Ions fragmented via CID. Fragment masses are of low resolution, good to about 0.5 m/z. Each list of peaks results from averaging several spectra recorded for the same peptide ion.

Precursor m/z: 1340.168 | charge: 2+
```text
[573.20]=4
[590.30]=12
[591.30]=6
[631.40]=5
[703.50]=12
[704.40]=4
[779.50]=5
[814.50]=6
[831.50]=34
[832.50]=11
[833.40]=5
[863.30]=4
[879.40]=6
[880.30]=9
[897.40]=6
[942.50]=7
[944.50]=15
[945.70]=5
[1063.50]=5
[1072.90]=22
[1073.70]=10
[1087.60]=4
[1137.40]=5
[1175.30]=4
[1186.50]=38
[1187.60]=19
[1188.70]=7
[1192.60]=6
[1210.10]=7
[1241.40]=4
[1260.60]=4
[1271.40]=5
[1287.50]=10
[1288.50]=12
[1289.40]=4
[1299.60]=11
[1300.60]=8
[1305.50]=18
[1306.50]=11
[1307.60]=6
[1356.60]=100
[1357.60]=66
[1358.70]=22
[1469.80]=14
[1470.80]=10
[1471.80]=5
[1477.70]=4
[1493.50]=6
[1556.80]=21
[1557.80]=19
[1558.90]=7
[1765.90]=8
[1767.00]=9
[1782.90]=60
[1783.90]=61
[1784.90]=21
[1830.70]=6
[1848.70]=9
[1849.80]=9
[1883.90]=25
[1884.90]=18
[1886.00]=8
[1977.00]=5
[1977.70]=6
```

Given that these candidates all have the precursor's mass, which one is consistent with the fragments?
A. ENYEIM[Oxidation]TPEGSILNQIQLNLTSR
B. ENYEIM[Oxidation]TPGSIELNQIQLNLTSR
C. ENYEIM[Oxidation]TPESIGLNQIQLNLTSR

C: ENYEIM[Oxidation]TPESIGLNQIQLNLTSR. b and y ions matched: 16 for A, 16 for B and 19 for C.

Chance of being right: 99%
Labelled peaks: 1356.60 y(12); 1357.60 y(12) isotope; 1783.90 y(16) isotope; 1782.90 y(16); 1186.50 y(10); 831.50 y(7); 1883.90 y(17); 1072.90 y(19)++ or y(9); 1556.80 y(14); 1557.80 y(14) isotope; 1187.60 y(10) isotope; 1884.90 y(17) isotope; 1305.50 b(11)-H2O; 944.50 y(8); 1469.80 y(13); 703.50 y(6); 590.30 y(5); 1299.60 y(11); 832.50 y(7) isotope; 1470.80 y(13) isotope; 1767.00 y(16)-NH3 isotope; 1849.80 b(16) isotope; 880.30 b(7)-NH3; 1848.70 b(16); 1765.90 y(16)-NH3; 1300.60 y(11) isotope; 942.50 y(17)++; 897.40 b(7); 814.50 y(7)-NH3; 591.30 y(5) isotope; 1192.60 b(10)-H2O; 1493.50 b(13); 1830.70 b(16)-H2O; 879.40 b(7)-H2O; 1063.50 y(19)-H2O++; 631.40 b(5)-H2O; 1977.00 b(17); 573.20 y(5)-NH3; 704.40 y(6) isotope